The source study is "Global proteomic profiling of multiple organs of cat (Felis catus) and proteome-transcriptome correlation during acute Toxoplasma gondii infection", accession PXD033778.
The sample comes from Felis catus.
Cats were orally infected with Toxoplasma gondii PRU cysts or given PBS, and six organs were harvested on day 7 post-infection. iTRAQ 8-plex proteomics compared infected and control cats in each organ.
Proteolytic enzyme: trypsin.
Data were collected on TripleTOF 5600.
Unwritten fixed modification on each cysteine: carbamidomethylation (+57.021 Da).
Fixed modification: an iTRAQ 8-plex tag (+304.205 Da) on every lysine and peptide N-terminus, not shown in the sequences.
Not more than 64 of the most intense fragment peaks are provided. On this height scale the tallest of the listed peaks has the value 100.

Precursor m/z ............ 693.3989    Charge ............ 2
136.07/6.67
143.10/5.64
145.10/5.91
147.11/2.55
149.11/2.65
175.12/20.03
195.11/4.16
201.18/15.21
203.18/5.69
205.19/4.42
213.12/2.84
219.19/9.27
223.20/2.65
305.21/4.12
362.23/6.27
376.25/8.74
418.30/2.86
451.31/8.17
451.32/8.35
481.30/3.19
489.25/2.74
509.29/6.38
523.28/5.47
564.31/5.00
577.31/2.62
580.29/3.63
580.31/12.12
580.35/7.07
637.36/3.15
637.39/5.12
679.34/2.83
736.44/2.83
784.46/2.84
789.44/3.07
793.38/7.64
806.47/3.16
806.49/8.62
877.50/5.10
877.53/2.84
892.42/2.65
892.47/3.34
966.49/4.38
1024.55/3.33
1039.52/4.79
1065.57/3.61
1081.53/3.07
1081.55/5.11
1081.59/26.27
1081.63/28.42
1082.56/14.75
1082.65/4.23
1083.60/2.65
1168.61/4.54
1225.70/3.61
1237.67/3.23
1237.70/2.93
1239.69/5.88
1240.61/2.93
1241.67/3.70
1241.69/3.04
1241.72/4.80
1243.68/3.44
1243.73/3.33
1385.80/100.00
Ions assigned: 175.12 -> y_1 +R | 580.31 -> y_4 +YLE | 806.47 -> y_6 +IL | 877.50 -> y_7 +A | 362.23 -> b_1 +G | 580.35 -> b_3 +FA | 806.49 -> b_5 +IL | 1082.65 -> b_7 +YL | 789.44 -> y_6-NH3 | 481.30 -> a_2 | 136.07 -> immonium Y
Shortlist:
1. GFAILYLER	90%
PTMs: only the fixed ones; Molecular formula: C59[13C]7H104N15[15N]O16; Monoisotopic mass: 1384.8021 Da; Bonds covered: 6 of 8; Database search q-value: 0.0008; Taxon: Felis catus; Observed mass: 1384.783 Da